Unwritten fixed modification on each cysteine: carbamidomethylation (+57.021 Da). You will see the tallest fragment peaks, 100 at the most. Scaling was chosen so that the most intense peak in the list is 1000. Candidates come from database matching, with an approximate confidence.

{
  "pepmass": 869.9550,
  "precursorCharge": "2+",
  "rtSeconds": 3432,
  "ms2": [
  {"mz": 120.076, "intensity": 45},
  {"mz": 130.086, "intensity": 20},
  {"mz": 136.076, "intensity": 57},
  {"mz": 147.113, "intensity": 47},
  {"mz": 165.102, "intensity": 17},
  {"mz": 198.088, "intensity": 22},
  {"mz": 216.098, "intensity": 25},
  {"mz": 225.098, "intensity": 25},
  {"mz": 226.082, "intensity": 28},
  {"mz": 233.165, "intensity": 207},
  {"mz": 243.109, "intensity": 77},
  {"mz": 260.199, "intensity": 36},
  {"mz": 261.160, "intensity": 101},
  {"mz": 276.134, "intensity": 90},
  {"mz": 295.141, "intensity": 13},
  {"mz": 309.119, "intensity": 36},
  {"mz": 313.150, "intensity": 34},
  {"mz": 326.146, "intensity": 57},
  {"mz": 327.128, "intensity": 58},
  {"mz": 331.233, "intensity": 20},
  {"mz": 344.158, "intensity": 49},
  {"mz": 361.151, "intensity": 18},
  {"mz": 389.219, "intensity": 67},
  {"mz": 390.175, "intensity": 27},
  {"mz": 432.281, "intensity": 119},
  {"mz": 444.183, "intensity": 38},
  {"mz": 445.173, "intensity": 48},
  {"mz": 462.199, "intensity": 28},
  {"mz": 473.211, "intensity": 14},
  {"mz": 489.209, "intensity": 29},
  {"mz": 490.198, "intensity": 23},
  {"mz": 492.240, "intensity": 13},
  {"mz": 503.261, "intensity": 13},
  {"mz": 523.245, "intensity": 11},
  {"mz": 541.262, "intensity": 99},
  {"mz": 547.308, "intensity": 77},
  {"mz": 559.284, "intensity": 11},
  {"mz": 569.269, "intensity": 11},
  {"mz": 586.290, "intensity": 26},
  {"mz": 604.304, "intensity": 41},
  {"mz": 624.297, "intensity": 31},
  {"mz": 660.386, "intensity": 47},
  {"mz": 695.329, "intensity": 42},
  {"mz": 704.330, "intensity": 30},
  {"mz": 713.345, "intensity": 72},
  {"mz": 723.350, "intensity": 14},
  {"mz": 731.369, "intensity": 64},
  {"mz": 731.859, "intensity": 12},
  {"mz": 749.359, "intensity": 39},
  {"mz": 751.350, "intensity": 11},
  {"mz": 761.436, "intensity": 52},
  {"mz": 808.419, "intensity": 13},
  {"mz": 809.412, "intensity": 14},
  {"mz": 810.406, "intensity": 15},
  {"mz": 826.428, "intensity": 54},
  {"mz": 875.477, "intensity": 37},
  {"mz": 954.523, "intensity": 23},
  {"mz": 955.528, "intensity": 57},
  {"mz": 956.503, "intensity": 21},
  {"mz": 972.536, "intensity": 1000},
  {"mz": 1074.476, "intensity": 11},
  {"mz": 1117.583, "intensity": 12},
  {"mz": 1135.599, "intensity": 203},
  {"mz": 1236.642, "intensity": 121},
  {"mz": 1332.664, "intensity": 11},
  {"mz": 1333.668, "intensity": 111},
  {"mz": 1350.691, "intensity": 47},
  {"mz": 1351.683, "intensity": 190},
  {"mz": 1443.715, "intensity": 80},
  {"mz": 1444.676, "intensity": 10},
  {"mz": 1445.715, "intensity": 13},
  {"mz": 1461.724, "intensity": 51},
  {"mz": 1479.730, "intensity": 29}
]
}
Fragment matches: 130.086 (y1-NH3) | 136.076 (immonium Y) | 147.113 (y1) | 198.088 (int. NT-H2O) | 216.098 (int. NT) | 233.165 (a2) | 243.109 (int. QN) | 260.199 (y2) | 261.160 (b2) | 276.134 (int. FQ) | 295.141 (int. PNT-H2O) | 313.150 (int. PNT) | 326.146 (int. QNT-H2O) | 331.233 (y3) | 344.158 (int. QNT) | 389.219 (b3) | 390.175 (int. FQN) | 432.281 (y4) | 503.261 (b4) | 541.262 (int. PNTLD) | 547.308 (y5) | 604.304 (b5) | 660.386 (y6) | 731.369 (y13-NH3(2+)) | 749.359 (b6-H2O) | 761.436 (y7) | 875.477 (y8) | 954.523 (y9-H2O) | 972.536 (y9) | 1117.583 (y10-H2O) | 1135.599 (y10) | 1236.642 (y11) | 1333.668 (y12-NH3) | 1350.691 (y12)
Possible identities:
1. LFQNTYPNTLDTAIK - almost certain
Modifications: none; Chemical formula: C79H123N19O25; Calculated mass: 1737.8938 Da; Mass error: +1.0 ppm; Matched intensity: 71%; Backbone bonds with an ion: 13 of 14; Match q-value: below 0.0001; Protein: Glycoside hydrolase family 125 protein (SMACR_07631, A0A8S8ZT88); Observed mass: 1737.895 Da

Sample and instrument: Sample from Sordaria macrospora. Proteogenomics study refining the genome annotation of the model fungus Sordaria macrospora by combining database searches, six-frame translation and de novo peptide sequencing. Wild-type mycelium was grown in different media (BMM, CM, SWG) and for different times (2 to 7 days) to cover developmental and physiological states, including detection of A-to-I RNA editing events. Sample conditions: strain: R19027 (wild type); genotype: wild type; genome: PRJNA391581; material: mycelium; time: 7 days; medium: BMM liquid medium; method: trypsin digestion, pH 8. Digest: trypsin.